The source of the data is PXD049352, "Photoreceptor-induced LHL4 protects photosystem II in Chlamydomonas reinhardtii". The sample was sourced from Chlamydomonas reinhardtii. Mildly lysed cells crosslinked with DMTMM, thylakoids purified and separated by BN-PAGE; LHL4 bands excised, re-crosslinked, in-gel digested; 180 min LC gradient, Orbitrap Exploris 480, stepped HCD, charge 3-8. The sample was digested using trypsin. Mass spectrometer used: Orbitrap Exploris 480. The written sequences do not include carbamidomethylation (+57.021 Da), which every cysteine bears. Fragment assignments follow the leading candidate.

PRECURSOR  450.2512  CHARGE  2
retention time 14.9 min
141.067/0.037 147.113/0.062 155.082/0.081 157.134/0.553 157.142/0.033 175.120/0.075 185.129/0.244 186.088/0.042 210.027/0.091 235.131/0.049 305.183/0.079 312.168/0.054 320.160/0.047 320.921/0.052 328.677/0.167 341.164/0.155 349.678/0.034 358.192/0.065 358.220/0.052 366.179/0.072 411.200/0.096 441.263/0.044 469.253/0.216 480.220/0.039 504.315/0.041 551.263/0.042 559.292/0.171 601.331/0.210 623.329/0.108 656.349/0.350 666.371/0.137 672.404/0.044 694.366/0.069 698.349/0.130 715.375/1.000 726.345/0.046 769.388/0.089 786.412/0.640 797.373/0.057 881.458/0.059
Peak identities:
147.113,y1+
157.134,a2+
185.129,b2+
186.088,int(AN)
305.183,y3+
349.678,y7-NH3++
358.192,y7++
411.200,int(ND(-18.01)AK)
504.315,y5+
601.331,y6+
698.349,y7-NH3+
715.375,y7+
769.388,y8-NH3+
786.412,y8+
Sequence: LAND(-18.01)AKSAK
Reliability: 0.90
Molecular formula: C38H66N12O13 | Monoisotopic mass: 898.4872 Da | Precursor error: +0.7 ppm | Backbone bonds with an ion: 6 of 8 | Source protein: ADP,ATP carrier protein (ABT, P27080) | Taxon: Chlamydomonas reinhardtii | Observed mass: 898.488 Da | Residues whose order the peaks leave open: A5-K6, S7-A8